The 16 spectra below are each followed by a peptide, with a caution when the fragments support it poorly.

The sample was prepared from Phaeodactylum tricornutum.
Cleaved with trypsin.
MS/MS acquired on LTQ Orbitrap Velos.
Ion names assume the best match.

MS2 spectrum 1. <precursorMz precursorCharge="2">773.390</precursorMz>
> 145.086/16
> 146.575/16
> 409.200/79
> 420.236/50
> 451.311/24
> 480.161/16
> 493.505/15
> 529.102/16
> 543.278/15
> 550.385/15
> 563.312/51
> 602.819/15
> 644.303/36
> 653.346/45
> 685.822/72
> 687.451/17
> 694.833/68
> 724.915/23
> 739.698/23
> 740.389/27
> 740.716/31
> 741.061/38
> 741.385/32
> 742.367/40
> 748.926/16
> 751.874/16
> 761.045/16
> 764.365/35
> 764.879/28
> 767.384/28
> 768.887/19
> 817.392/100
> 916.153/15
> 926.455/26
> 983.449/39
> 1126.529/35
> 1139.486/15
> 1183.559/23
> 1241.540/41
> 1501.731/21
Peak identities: y5 (563.312) | y8 (926.455) | y10 (1126.529) | b1 (420.236) | b4 (767.384) | b6 (983.449) | b8 (1183.559) | prec-H2O++ (764.365) | prec-NH3++ (764.879)
Top candidate: (+304.21)-DAEFTDSLSTR [0.75]

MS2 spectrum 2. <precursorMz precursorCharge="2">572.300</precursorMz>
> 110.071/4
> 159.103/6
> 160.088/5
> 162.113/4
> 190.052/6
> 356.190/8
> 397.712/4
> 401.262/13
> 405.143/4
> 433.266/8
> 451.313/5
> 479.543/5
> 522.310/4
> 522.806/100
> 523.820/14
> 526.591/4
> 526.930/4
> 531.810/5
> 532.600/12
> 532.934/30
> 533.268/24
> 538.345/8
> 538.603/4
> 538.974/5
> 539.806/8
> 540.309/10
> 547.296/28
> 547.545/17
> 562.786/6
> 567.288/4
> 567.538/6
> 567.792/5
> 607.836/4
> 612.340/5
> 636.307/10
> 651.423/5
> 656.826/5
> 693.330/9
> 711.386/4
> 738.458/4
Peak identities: y1 (451.313) | y3 (651.423) | y4 (738.458) | b1 (190.052)
Top candidate: (+42.01)-M(+15.99)ESSVTK(+304.21) [0.30]

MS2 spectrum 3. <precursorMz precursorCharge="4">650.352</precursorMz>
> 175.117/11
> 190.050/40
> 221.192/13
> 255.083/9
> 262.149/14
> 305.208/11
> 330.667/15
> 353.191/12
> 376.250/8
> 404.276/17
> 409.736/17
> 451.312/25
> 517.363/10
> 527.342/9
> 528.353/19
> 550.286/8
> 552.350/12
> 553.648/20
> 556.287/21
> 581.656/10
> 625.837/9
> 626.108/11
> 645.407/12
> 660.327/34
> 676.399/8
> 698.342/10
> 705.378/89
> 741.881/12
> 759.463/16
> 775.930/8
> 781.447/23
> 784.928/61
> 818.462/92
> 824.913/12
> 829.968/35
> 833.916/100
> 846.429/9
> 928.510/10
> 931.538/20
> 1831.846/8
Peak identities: y1 (175.117) | y6 (660.327) | y6++ (330.667) | y8 (846.429) | y12++ (781.447) | y13++ (829.968) | y13+++ (553.648) | b1 (404.276) | b2 (517.363) | b4 (759.463) | y15-H3PO4++ (928.510)
Top candidate: (+304.21)-VLQNT(+79.97)PPSK(+304.21)VSVPSETAR [0.90]
Modifications: an iTRAQ 8-plex tag on the N-terminus, phosphorylation on T5 and an iTRAQ 8-plex tag on K9; Theoretical neutral mass: 2597.4039 Da; Bond coverage: 8 of 17

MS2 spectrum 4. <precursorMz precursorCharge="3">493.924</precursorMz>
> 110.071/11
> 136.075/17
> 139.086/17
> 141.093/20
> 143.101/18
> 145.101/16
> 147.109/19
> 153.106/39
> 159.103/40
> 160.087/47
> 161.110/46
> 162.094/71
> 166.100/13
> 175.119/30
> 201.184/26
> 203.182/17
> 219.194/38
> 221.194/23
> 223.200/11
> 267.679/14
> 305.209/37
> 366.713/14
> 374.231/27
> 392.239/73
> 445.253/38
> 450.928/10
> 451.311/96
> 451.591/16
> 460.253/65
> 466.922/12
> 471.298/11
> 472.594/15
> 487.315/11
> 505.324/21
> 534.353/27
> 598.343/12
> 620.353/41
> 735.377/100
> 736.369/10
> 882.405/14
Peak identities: y1 (451.311) | y2 (598.343) | b1 (392.239) | b2 (505.324) | b3 (620.353) | b4 (735.377) | b5 (882.405) | b2-H2O (487.315) | cleaved tag (305.209)
Top candidate: (+304.21)-SIDDM(+15.99)M(+15.99)K(+304.21) [0.95]
Modifications: an iTRAQ 8-plex tag on the N-terminus, oxidation on M5, oxidation on M6 and an iTRAQ 8-plex tag on K7; Theoretical neutral mass: 1478.7570 Da; Bond coverage: 6 of 6

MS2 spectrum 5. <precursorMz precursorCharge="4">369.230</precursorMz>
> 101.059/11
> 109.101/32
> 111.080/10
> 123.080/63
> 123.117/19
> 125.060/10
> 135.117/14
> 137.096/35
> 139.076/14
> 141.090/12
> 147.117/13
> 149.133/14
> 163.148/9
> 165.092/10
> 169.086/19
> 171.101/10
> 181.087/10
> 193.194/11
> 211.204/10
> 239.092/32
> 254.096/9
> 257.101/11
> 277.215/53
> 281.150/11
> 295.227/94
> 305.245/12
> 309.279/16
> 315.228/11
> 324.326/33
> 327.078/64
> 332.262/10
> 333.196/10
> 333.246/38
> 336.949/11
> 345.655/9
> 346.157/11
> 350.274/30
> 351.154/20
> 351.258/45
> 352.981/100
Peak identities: -
Top candidate: no reliable match

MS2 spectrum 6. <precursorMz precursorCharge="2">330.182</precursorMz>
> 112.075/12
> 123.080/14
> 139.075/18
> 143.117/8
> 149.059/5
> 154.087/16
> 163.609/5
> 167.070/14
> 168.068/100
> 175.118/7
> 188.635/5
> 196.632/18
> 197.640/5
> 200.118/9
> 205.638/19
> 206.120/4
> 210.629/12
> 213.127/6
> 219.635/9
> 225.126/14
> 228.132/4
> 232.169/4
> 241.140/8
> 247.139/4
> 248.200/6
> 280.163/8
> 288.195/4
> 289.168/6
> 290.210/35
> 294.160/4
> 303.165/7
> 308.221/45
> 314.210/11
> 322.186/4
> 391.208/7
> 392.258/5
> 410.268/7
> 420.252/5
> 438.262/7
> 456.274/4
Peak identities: -
Top candidate: unidentified

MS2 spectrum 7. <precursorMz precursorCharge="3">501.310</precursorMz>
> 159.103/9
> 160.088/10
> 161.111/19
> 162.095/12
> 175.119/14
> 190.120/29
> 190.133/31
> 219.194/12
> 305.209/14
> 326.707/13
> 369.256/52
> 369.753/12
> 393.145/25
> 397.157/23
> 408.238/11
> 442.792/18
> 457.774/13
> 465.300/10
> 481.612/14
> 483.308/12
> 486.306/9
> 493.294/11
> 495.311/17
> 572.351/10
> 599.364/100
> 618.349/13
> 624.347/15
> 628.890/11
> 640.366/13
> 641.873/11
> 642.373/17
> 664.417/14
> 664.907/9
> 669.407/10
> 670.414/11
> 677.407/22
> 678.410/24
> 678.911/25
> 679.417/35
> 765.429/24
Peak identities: y1 (175.119) | y6 (618.349) | y7 (765.429) | b1++ (369.256) | b2++ (442.792) | b3++ (486.306) | b5++ (572.351) | b6++ (628.890) | b7++ (664.417) | prec-H2O+++ (495.311) | cleaved tag (305.209)
Top candidate: (+304.21)-K(+304.21)FSATLAR [0.70]

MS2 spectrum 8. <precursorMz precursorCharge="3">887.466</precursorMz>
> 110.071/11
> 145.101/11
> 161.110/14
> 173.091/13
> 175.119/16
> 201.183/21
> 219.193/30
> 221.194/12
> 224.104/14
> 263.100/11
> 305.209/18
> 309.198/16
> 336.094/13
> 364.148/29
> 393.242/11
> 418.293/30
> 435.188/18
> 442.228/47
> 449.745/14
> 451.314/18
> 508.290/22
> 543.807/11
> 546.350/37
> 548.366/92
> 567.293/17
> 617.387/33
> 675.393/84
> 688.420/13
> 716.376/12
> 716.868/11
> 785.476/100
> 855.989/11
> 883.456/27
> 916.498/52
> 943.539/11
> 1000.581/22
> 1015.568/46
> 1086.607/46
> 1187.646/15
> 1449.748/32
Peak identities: y1 (175.119) | b5 (916.498) | b6 (1015.568) | b7 (1086.607) | b2-H2O (567.293)
Top candidate: (+304.21)-LS(+79.97)AFLVAWVRFRLTM(+15.99)LT(+79.97)R [0.50]; else (+304.21)-LS(+79.97)AFLVAWVRFRLT(+79.97)M(+15.99)LTR [0.40]
These differ only in where the modification sits.

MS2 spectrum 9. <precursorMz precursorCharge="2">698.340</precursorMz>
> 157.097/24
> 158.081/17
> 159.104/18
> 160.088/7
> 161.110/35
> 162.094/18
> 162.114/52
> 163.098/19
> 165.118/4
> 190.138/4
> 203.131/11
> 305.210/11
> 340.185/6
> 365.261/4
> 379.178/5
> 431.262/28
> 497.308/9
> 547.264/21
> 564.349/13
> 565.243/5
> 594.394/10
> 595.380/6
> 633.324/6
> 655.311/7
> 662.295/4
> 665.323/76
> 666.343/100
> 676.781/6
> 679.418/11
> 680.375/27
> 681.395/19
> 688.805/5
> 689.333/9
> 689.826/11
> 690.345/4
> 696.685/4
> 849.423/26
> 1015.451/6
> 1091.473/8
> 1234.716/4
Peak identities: y5 (547.264) | y6 (662.295) | b5 (849.423) | prec-CH4SO++ (666.343) | prec-H2O++ (689.333) | prec-NH3++ (689.826) | cleaved tag (305.210)
Top candidate: (+304.21)-NLSDDGPM(+15.99)AR [0.35]

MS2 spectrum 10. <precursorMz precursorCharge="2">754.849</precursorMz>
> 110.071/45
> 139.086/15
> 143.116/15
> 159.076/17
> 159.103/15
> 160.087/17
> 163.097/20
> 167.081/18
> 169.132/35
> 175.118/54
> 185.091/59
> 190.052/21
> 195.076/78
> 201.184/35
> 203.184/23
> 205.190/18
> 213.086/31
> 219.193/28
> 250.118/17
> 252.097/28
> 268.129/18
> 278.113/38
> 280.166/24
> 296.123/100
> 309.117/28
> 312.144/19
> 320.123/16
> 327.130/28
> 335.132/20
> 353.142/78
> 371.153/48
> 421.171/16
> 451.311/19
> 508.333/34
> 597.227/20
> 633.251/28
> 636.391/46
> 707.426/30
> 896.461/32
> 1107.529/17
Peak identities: -
Top candidate: unidentified

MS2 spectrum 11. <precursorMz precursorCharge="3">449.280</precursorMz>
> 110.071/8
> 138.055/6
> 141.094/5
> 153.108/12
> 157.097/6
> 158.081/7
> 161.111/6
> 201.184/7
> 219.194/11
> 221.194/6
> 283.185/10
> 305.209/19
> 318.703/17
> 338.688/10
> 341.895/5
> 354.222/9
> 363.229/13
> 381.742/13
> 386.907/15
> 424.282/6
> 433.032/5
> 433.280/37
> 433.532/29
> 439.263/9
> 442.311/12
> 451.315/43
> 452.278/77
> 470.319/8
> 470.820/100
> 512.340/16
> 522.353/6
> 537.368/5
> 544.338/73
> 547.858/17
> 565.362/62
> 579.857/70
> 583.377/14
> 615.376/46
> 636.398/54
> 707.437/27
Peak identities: y1 (451.315) | b1 (452.278) | b2 (565.362) | b3 (636.398) | b4 (707.437) | a1 (424.282) | a2 (537.368) | cleaved tag (305.209)
Top candidate: (+304.21)-FLAAMGK(+304.21) [0.75]

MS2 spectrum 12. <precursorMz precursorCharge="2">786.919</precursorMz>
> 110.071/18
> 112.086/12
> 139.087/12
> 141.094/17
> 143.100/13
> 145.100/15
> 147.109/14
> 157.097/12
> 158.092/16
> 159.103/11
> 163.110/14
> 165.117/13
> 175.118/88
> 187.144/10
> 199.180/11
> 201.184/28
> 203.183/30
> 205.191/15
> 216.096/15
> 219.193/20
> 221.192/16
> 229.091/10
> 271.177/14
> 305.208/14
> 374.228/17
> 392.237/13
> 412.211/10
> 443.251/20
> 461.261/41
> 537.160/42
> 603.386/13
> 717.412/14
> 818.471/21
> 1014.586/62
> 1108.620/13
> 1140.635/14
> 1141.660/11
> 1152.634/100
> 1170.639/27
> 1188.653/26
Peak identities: y1 (175.118) | y5 (603.386) | y6 (717.412) | y7 (818.471) | y9 (1014.586) | b1 (392.237) | y1-NH3 (158.092) | y2-NH3 (271.177) | b2-H3PO4 (461.261) | imm R-NH3 (112.086) | cleaved tag (305.208)
Top candidate: (+304.21)-SS(+79.97)PVTNTTIIR [0.85]; else (+304.21)-S(+79.97)SPVTNTTIIR [0.05]
These differ only in where the modification sits.
Modifications: an iTRAQ 8-plex tag on the N-terminus and phosphorylation on S2; Theoretical neutral mass: 1571.8227 Da; Bond coverage: 6 of 10

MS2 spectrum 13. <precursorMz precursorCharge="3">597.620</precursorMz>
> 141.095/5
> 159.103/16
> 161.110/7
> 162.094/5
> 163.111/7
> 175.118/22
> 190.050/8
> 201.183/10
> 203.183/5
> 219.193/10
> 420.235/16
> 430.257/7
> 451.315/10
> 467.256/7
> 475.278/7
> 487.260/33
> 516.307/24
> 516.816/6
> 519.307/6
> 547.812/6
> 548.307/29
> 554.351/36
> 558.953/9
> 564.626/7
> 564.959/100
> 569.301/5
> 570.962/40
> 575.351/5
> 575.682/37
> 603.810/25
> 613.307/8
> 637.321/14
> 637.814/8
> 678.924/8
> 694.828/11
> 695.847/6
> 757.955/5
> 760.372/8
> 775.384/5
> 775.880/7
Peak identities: y1 (175.118) | y4 (487.260) | b1 (420.235) | b2 (519.307) | b6++ (467.256) | b8++ (569.301) | y6-H3PO4 (613.307) | y12-H3PO4++ (637.321) | b5-NH3 (760.372) | b9-H3PO4++ (603.810) | b11-H3PO4++ (695.847) | prec-H3PO4+++ (564.959)
Top candidate: (+304.21)-DVNSGRFGS(+79.97)PSQR [0.98]
Modifications: an iTRAQ 8-plex tag on the N-terminus and phosphorylation on S9; Theoretical neutral mass: 1789.8415 Da; Bond coverage: 6 of 12

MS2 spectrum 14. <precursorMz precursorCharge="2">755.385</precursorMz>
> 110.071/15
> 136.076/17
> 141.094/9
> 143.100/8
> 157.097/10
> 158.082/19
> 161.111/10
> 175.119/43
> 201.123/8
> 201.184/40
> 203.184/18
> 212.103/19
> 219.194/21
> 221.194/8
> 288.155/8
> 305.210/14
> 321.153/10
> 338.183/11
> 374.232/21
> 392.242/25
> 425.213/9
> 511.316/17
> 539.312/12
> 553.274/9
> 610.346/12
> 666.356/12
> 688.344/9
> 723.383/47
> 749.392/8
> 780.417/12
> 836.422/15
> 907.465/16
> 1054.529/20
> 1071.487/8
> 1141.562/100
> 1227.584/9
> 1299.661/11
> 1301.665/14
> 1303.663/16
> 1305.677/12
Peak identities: y1 (175.119) | y2 (338.183) | y3 (425.213) | y4 (553.274) | y5 (666.356) | b1 (392.242) | b2 (539.312) | b3 (610.346) | y2-NH3 (321.153) | y6-CH4SO (749.392) | y7-CH4SO (836.422) | y8-CH4SO (907.465) | y9-CH4SO (1054.529) | b5-CH4SO (780.417) | a2 (511.316) | prec-CH4SO++ (723.383) | imm Y (136.076) | cleaved tag (305.210)
Top candidate: (+304.21)-SFASM(+15.99)LQSYR [0.99]
Modifications: an iTRAQ 8-plex tag on the N-terminus and oxidation on M5; Theoretical neutral mass: 1508.7600 Da; Bond coverage: 8 of 9

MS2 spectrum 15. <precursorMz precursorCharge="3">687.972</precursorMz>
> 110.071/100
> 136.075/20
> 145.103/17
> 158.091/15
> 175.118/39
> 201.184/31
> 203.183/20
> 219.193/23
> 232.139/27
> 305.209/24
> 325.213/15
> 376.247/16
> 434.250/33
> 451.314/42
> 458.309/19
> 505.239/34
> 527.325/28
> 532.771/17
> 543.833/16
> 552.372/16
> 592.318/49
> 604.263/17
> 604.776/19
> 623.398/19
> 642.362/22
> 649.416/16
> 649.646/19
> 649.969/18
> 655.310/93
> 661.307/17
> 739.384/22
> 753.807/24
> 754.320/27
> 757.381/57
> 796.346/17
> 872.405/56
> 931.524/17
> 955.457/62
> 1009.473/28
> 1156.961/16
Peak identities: y1 (175.118) | y2 (232.139) | b1 (434.250) | b3 (592.318) | b4 (739.384) | b6 (955.457) | y1-NH3 (158.091) | y5-H3PO4 (527.325) | y7-H3PO4 (757.381) | y8-H3PO4 (872.405) | b11-H3PO4++ (753.807) | prec-H3PO4+++ (655.310) | imm H (110.071) | cleaved tag (305.209)
Top candidate: (+304.21)-ESAFTDHDDDS(+79.97)LIGR [0.99]
Modifications: an iTRAQ 8-plex tag on the N-terminus and phosphorylation on S11; Theoretical neutral mass: 2060.8995 Da; Bond coverage: 6 of 14

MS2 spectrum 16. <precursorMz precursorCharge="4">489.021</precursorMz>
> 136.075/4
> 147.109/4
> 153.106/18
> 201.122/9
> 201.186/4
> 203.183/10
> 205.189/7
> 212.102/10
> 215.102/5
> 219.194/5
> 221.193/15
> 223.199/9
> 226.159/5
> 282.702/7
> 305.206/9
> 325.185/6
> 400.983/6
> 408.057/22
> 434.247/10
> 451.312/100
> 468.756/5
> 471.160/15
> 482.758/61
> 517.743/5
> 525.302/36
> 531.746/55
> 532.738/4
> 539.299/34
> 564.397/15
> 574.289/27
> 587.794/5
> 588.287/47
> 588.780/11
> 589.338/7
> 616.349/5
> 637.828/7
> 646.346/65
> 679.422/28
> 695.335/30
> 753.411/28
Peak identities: y1 (451.312) | y1++ (226.159) | y2 (564.397) | y2++ (282.702) | y3 (679.422) | b1 (434.247) | b6++ (531.746) | b7++ (588.287) | b8++ (637.828) | b9++ (695.335) | b3-H3PO4 (616.349) | b4-H3PO4 (753.411) | b6-H3PO4++ (482.758) | b7-H3PO4++ (539.299) | b9-H3PO4++ (646.346) | internal PN (212.102) | internal VD (215.102) | internal PNI (325.185)
Top candidate: (+304.21)-ELS(+79.97)HPNIVDLK(+304.21) [0.95]
Modifications: an iTRAQ 8-plex tag on the N-terminus, phosphorylation on S3 and an iTRAQ 8-plex tag on K11; Theoretical neutral mass: 1952.0594 Da; Bond coverage: 6 of 10